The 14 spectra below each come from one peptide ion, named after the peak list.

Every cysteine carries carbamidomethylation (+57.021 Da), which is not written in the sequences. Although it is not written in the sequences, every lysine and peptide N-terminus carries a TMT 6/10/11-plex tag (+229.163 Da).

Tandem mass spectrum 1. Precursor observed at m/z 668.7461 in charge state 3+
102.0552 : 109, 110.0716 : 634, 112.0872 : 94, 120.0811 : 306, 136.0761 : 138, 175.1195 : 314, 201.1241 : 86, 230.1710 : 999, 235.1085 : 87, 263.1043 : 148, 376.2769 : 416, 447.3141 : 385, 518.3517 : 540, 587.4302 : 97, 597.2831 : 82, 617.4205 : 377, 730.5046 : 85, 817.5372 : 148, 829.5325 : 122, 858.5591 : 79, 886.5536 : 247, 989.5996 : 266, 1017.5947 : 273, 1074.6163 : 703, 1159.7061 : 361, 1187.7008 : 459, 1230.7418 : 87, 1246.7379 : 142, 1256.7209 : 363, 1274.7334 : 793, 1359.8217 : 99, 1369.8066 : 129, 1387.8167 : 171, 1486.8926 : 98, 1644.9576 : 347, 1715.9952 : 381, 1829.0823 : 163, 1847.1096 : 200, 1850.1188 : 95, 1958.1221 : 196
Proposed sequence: KQNGMGLSIVAAK - secure, 99%
Elemental formula: C80[13C]12H161N20[15N]3O23S
Explained intensity: 69%
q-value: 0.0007
Protein match: Afadin (AFDN, P55196)
Taxon: Homo sapiens
Neutral mass: 2003.216 Da
Annotated peaks: internal-LS 201.1241, whole tag 230.1710, y1 376.2769, y2 447.3141, y3 518.3517, b1 587.4302, y4 617.4205, y5 730.5046, y6 817.5372, b3 829.5325, a4 858.5591, b4 886.5536, a5 989.5996, b5 1017.5947, b6 1074.6163, a7 1159.7061, b7 1187.7008, a8 1246.7379, b8-H2O 1256.7209, b8 1274.7334, a9 1359.8217, b9-H2O 1369.8066, b9 1387.8167, b10 1486.8926

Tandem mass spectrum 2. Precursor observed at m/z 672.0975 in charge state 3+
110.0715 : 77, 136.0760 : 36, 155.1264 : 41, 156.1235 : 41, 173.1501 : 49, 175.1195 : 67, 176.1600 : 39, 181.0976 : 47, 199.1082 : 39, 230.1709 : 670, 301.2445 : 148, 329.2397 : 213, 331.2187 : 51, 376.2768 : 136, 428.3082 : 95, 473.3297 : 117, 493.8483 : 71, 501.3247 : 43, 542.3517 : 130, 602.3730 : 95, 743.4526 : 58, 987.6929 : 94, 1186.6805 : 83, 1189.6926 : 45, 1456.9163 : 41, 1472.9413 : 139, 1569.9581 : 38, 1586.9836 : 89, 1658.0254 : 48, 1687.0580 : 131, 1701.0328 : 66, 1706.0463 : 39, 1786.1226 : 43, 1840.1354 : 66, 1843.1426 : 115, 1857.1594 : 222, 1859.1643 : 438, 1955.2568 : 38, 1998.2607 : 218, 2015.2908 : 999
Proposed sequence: VVNPLFEKRPK - secure, 99%
Elemental formula: C86[13C]12H163N20[15N]3O21
Explained intensity: 35%
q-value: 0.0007
Protein match: Large ribosomal subunit protein eL8 (RPL7A, P62424)
Taxon: Homo sapiens
Neutral mass: 2013.271 Da
Annotated peaks: whole tag 230.1709, a1 301.2445, b1 329.2397, y1 376.2768, b2 428.3082, y2 473.3297, y4++ 493.8483, b3 542.3517, y8 1472.9413, y9-NH3 1569.9581, y9 1586.9836

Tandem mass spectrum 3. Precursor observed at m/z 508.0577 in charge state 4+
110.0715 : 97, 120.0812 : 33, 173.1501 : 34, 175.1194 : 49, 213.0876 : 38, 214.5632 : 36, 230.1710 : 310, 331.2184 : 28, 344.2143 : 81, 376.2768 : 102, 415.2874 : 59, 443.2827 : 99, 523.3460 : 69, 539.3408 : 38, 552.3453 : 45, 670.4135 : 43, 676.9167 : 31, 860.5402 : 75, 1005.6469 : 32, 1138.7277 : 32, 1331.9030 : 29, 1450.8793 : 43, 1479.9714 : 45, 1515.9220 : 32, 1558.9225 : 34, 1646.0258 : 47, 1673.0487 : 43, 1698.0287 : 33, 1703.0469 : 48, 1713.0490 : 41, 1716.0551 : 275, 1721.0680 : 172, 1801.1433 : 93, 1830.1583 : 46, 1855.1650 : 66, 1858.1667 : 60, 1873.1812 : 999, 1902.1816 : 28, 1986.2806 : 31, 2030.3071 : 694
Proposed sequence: NVHPDVEKLYK - probable, 90%
Elemental formula: C85[13C]12H156N19[15N]3O24
Explained intensity: 21%
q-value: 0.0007
Protein match: Utrophin (UTRN, P46939)
Taxon: Homo sapiens
Neutral mass: 2028.202 Da
Annotated peaks: immonium H 110.0715, whole tag 230.1710, b1 344.2143, y1 376.2768, a2 415.2874, b2 443.2827, y2 539.3408, a3 552.3453, y7++ 676.9167, y5 1138.7277

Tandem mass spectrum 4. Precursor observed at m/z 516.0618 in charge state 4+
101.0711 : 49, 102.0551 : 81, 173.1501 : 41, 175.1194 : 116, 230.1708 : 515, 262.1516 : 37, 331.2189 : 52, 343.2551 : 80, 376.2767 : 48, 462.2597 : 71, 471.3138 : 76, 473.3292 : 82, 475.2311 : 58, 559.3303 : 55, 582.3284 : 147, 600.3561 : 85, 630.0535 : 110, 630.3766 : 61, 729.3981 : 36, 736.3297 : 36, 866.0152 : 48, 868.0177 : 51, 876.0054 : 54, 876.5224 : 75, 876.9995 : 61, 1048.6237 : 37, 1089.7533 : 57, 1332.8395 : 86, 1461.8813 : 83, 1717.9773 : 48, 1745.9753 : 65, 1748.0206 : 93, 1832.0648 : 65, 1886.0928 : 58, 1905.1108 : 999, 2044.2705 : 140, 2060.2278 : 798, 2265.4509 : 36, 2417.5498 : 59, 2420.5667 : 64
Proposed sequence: LQEENEKLKSR - probable, 90%
Elemental formula: C81[13C]12H160N21[15N]3O27
Explained intensity: 27%
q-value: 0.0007
Protein match: Leucine zipper transcription factor-like protein 1 (LZTFL1, Q9NQ48)
Taxon: Homo sapiens
Neutral mass: 2060.218 Da
Annotated peaks: immonium Q 101.0711, immonium E 102.0551, y1 175.1194, whole tag 230.1708, y2 262.1516, b1 343.2551, b2 471.3138, b3 600.3561, b4 729.3981, y5 1089.7533, y7 1332.8395, y8 1461.8813

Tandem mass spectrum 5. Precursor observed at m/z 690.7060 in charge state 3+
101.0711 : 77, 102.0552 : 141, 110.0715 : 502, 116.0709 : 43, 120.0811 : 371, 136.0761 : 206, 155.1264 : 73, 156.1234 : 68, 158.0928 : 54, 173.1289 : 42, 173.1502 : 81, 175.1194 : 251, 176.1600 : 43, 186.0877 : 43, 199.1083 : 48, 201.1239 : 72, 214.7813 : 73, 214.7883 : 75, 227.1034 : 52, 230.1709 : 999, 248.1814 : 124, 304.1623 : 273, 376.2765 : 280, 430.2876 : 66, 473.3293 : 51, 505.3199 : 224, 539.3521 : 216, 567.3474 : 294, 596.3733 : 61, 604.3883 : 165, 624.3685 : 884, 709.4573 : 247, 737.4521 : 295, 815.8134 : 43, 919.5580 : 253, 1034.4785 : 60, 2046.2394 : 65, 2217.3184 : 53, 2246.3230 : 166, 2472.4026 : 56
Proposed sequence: VTHGLVTVEGQLTSDER - probable, 90%
Elemental formula: C85[13C]4H149N24[15N]O31
Explained intensity: 67%
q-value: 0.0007
Protein match: Centriolar coiled-coil protein of 110 kDa (CCP110, O43303)
Taxon: Homo sapiens
Neutral mass: 2069.096 Da
Annotated peaks: immonium Q 101.0711, immonium E 102.0552, immonium H 110.0715, y1-NH3 158.0928, internal-VT-CO 173.1289, y1 175.1194, internal-GQ 186.0877, internal-VT 201.1239, whole tag 230.1709, y2 304.1623, b2 430.2876, a3 539.3521, b3 567.3474, a4 596.3733, b4 624.3685, a5 709.4573, b5 737.4521, b7-H2O 919.5580, y9 1034.4785

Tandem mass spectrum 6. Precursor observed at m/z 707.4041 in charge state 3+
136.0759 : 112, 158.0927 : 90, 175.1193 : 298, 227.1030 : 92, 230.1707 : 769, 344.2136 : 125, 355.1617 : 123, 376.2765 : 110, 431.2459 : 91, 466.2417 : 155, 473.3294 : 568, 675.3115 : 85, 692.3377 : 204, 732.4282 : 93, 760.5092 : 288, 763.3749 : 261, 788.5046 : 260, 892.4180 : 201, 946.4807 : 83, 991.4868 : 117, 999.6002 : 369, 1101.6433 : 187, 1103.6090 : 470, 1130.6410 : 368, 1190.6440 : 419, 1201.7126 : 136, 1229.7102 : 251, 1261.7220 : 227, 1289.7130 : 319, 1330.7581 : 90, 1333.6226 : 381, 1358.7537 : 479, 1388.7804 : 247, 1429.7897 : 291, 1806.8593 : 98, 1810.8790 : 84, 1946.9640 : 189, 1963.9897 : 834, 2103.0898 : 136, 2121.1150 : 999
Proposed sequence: GKENTDSVVMQPK - secure, 99%
Elemental formula: C83[13C]12H161N20[15N]3O28S
Explained intensity: 30%
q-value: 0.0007
Protein match: CCAAT/enhancer-binding protein zeta (CEBPZ, Q03701)
Taxon: Homo sapiens
Neutral mass: 2119.190 Da
Annotated peaks: whole tag 230.1707, y1 376.2765, y2 473.3294, y4 732.4282, b6 1103.6090, b7 1190.6440, a8 1261.7220, b8 1289.7130, b9 1388.7804

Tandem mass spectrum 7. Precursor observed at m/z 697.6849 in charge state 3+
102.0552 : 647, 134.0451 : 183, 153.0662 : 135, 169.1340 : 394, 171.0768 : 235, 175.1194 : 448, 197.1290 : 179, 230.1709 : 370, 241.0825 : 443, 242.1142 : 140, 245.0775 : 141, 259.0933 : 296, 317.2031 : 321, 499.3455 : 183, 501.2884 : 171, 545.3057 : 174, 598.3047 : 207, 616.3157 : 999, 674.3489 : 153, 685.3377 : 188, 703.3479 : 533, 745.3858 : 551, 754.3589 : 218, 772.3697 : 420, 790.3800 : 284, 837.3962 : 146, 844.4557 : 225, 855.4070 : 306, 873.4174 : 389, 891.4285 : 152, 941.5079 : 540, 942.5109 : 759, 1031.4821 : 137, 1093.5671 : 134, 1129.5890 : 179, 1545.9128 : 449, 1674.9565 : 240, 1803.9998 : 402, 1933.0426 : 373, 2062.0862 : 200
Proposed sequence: SPSDSSTASTPVAEQIER - secure, 99%
Elemental formula: C83[13C]4H144N23[15N]O35
Explained intensity: 61%
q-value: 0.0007
Protein match: Drebrin (DBN1, Q16643)
Taxon: Homo sapiens
Neutral mass: 2090.033 Da
Annotated peaks: immonium E 102.0552, internal-PV-CO 169.1340, y1 175.1194, internal-PV 197.1290, whole tag 230.1709, b1 317.2031, b3 501.2884, y4 545.3057, b4-H2O 598.3047, b4 616.3157, y5 674.3489, b5-H2O 685.3377, b5 703.3479, y6 745.3858, b6-H2O 772.3697, b6 790.3800, y7 844.4557, b7-H2O 873.4174, b7 891.4285, y8 941.5079, b9-H2O 1031.4821, y10 1129.5890

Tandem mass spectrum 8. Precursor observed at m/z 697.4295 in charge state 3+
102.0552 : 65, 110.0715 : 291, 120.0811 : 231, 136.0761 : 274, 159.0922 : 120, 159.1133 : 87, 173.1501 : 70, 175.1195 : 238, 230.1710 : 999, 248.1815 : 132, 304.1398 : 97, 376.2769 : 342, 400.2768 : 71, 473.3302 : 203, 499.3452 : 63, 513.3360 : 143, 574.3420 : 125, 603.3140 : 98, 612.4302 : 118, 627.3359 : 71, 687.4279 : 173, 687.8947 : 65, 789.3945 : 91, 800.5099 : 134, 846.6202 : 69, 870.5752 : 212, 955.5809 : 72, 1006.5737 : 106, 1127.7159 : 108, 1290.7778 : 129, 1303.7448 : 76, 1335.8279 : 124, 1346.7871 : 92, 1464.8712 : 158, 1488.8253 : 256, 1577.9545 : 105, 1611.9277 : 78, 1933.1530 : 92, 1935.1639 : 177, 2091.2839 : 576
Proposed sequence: GLSSLLYGSIPKAAVR - probable, 90%
Elemental formula: C90[13C]8H166N22[15N]2O25
Explained intensity: 37%
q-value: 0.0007
Protein match: Tricarboxylate transport protein, mitochondrial (SLC25A1, P53007)
Taxon: Homo sapiens
Neutral mass: 2089.267 Da
Annotated peaks: immonium Y 136.0761, y1 175.1195, whole tag 230.1710, b2 400.2768, b4 574.3420, b5 687.4279, b6 800.5099, y6 870.5752, y9 1127.7159, y10 1290.7778

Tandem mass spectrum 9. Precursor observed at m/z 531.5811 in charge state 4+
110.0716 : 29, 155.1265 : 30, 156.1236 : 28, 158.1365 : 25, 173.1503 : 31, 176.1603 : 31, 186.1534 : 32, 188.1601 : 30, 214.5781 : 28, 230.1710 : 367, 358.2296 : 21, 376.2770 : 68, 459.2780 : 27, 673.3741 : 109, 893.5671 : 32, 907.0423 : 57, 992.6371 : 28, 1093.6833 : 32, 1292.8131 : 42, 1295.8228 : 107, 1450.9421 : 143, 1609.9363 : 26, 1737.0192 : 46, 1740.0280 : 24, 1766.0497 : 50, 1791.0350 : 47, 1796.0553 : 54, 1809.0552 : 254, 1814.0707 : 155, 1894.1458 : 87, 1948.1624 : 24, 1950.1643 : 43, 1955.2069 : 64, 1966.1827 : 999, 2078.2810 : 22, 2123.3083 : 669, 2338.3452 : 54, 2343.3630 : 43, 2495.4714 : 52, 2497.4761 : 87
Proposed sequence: GATVDKTVCKK - probable, 90%
Elemental formula: C82[13C]16H171N19[15N]4O25S
Explained intensity: 37%
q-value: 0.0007
Protein match: Pre-mRNA-processing-splicing factor 8 (PRPF8, Q6P2Q9)
Taxon: Homo sapiens
Neutral mass: 2122.295 Da
Annotated peaks: whole tag 230.1710, b2 358.2296, y1 376.2770, b3 459.2780, b5 673.3741, y3 893.5671, y4 992.6371, y5 1093.6833, y6 1450.9421, precursor 2123.3083

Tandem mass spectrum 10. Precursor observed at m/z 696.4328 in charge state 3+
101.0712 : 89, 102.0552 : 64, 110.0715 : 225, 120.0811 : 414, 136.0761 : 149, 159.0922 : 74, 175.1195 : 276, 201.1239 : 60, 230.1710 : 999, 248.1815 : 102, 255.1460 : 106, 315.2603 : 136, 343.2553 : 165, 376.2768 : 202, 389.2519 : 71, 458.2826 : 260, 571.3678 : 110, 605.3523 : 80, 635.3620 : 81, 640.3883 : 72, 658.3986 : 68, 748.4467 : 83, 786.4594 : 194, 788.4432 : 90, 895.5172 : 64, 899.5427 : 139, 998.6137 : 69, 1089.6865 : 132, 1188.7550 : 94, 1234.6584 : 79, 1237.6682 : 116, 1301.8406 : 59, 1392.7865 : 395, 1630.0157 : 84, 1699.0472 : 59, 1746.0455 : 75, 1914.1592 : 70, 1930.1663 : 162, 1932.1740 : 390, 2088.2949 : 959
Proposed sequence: IDISQLVITKELTR - secure, 99%
Elemental formula: C88[13C]8H169N21[15N]2O27
Explained intensity: 44%
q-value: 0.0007
Protein match: DNA polymerase delta catalytic subunit (POLD1, P28340)
Taxon: Homo sapiens
Neutral mass: 2086.277 Da
Annotated peaks: immonium Q 101.0712, immonium E 102.0552, y1 175.1195, whole tag 230.1710, a1 315.2603, b1 343.2553, y3 389.2519, b2 458.2826, b3 571.3678, b4-H2O 640.3883, b4 658.3986, b5 786.4594, b6 899.5427, b7 998.6137, y7 1089.6865, y8 1188.7550, y9 1301.8406, y12 1630.0157, b11 1699.0472

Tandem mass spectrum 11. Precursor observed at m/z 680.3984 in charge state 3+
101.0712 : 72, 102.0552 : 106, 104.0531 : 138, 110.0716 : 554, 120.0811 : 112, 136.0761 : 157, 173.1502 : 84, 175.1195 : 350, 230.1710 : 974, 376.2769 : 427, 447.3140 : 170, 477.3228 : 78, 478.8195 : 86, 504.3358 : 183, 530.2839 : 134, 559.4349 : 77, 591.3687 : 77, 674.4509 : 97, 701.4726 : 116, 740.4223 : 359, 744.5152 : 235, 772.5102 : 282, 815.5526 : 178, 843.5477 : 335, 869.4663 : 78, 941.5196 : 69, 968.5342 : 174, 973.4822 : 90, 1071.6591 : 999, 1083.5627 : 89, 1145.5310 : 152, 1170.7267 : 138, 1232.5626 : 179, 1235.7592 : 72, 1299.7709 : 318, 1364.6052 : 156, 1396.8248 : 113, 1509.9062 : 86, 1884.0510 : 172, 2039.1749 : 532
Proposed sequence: KNAALDVEPIHAFR - secure, 99%
Elemental formula: C87[13C]8H153N23[15N]2O24
Explained intensity: 73%
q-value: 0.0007
Protein match: Striatin-4 (STRN4, Q9NRL3)
Taxon: Homo sapiens
Neutral mass: 2038.173 Da
Annotated peaks: immonium E 102.0552, immonium H 110.0716, immonium F 120.0811, y1 175.1195, whole tag 230.1710, b5++ 478.8195, y4 530.2839, a1 559.4349, b2 701.4726, y6 740.4223, a3 744.5152, b3 772.5102, a4 815.5526, b4 843.5477, y7 869.4663, y8 968.5342, b6 1071.6591, y9 1083.5627, b7 1170.7267, b8 1299.7709, b9 1396.8248, b10 1509.9062, precursor 2039.1749

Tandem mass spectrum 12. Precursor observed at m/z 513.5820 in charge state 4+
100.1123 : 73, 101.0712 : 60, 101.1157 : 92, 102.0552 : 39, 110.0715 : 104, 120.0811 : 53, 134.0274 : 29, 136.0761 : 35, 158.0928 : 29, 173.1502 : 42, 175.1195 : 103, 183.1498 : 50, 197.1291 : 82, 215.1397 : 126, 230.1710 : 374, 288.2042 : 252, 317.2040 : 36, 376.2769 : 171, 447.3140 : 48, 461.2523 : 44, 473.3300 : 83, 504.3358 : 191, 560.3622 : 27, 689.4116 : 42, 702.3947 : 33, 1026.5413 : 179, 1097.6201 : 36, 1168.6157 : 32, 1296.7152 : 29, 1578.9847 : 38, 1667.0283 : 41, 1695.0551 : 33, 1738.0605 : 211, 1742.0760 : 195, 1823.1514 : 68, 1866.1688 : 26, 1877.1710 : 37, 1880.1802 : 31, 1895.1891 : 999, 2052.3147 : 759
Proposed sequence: SIKAFKESPK - probable, 90%
Elemental formula: C84[13C]16H167N17[15N]4O23
Explained intensity: 17%
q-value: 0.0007
Protein match: Proliferation marker protein Ki-67 (MKI67, P46013)
Taxon: Homo sapiens
Neutral mass: 2050.299 Da
Annotated peaks: immonium E 102.0552, immonium F 120.0811, whole tag 230.1710, b1 317.2040, y1 376.2769, y2 473.3300, y3 560.3622, y4 689.4116, b8 1578.9847

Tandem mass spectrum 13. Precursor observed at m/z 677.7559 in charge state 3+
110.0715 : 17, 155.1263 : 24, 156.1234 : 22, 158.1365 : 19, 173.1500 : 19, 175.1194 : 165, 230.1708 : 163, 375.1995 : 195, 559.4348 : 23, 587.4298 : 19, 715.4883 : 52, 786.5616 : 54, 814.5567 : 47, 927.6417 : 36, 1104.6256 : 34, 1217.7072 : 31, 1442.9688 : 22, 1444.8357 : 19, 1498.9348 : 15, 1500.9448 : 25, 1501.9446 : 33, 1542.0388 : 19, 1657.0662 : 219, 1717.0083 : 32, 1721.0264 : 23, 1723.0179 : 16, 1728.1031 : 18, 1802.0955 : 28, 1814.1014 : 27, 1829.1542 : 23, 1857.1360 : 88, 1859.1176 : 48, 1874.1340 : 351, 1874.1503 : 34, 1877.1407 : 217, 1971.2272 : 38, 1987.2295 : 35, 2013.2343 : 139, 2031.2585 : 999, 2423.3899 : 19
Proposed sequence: KQVLGTKVDAER - secure, 99%
Elemental formula: C81[13C]12H162N21[15N]3O25
Explained intensity: 65%
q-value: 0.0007
Protein match: Ubiquitin-conjugating enzyme E2 R1 (CDC34, P49427)
Taxon: Homo sapiens
Neutral mass: 2030.246 Da
Annotated peaks: y1 175.1194, whole tag 230.1708, y3 375.1995, a1 559.4348, b1 587.4298, b2 715.4883, a3 786.5616, b3 814.5567, b4 927.6417, y8 1104.6256, y9 1217.7072, b7 1442.9688, y11 1444.8357, b8 1542.0388, b9 1657.0662, b10 1728.1031, a11 1829.1542, b11 1857.1360, precursor 2031.2585

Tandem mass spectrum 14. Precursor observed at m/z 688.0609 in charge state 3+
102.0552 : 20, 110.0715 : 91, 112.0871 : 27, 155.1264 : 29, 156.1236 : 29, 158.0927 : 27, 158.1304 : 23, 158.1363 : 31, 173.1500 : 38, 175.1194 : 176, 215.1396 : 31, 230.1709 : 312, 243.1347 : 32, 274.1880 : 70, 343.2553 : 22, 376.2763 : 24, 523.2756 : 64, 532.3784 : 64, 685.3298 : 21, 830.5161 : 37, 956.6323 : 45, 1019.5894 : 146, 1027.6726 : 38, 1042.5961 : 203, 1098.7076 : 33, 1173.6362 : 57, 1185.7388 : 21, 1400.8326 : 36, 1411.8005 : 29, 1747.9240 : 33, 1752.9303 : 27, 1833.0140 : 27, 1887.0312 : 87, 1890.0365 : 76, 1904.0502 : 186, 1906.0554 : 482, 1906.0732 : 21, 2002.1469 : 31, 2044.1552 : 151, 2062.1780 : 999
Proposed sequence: LQKQAASSQSATEVR - probable, 90%
Elemental formula: C81[13C]8H154N24[15N]2O29
Explained intensity: 47%
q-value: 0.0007
Protein match: Testis-expressed protein 9 (TEX9, Q8N6V9)
Taxon: Homo sapiens
Neutral mass: 2061.161 Da
Annotated peaks: immonium E 102.0552, immonium R-NH3 112.0871, y1-NH3 158.0927, y1 175.1194, whole tag 230.1709, y2 274.1880, b1 343.2553, b4 956.6323, b5 1027.6726, b6 1098.7076, b7 1185.7388, b9 1400.8326, precursor 2062.1780

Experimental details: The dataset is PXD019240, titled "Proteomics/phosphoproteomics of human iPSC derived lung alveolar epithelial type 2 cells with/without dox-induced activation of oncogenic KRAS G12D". Sample organism: Homo sapiens. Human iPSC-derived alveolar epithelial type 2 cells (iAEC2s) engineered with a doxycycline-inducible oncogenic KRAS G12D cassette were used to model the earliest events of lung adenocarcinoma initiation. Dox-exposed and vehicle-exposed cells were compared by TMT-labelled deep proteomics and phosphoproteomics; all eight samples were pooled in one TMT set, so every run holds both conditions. Digestion was done with trypsin. Spectra were acquired on Q Exactive HF-X. The software merged each recognised isotope cluster into one peak at charge 1.